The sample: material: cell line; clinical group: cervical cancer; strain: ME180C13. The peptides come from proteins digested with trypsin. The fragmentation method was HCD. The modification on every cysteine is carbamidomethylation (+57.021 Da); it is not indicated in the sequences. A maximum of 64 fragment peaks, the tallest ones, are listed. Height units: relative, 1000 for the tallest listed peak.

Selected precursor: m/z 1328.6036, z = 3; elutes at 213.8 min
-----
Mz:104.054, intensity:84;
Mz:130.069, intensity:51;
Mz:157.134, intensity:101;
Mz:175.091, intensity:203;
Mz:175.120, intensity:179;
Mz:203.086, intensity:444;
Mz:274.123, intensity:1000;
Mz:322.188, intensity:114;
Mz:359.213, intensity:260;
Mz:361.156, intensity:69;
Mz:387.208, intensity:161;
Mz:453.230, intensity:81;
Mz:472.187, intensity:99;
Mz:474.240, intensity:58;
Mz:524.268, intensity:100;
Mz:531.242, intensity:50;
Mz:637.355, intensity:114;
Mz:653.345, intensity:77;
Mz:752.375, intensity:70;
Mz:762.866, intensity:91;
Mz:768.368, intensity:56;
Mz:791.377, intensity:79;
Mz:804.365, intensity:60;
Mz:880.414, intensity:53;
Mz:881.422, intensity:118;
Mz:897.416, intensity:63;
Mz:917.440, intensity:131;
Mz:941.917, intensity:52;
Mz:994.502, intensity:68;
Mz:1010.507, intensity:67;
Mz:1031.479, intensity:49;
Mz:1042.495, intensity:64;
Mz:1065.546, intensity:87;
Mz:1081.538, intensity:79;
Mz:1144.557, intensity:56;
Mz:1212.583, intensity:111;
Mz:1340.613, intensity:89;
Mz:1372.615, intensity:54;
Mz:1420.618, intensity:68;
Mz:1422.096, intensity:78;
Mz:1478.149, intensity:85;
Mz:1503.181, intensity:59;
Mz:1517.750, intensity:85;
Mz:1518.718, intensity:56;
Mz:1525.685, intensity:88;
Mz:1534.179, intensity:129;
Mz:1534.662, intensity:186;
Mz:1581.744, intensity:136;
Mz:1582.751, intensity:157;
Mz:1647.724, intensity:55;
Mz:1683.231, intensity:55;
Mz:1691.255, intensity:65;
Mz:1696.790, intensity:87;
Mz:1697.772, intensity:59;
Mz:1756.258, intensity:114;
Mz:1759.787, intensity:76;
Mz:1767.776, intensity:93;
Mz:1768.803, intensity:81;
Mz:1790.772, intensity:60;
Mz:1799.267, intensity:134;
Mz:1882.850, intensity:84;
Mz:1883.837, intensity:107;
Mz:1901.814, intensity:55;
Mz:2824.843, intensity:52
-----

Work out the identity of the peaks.
274.123 b3 | 203.086 b2 | 359.213 a4 | 175.091 a2 | 175.120 y1 | 387.208 b4 | 1582.751 y14 isotope | 1581.744 y14 | 917.440 b9 | 1534.179 y28^2 | 881.422 y7 | 322.188 y2 | 637.355 y5 | 1212.583 y10 | 1883.837 b18-18 | 524.268 y4 | 762.866 y13^2 | 1525.685 y28-17^2 | 1696.790 y15 | 1065.546 y9 | 1517.750 y14-64 | 104.054 imm. M | 1882.850 y17 | 453.230 y3 | 791.377 y14^2 | 752.375 y6 | 994.502 y8 | 1420.618 y26^2 | 1691.255 y31^2 | 1790.772 y33-17^2 | 804.365 b8 | 474.240 b5 | 1144.557 b11 | 1647.724 y30^2 | 1901.814 b18 | 941.917 y17^2 | 1031.479 b10

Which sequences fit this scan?
MAAISESNINLCGSHCGVSIGEDGPSQM(+15.99)ALEDLAMFR
Conf.: 0.99

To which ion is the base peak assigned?
The signal at m/z 274.123 is annotated b3: the first 3 residues (MAA), charge 1+.

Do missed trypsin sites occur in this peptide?
Missed sites: 0.

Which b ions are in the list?
b2, b3, b4, b5, b8, b9, b10, b11 and b18.

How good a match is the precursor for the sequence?
Calc. m/z 1328.5949, error +6.6 ppm.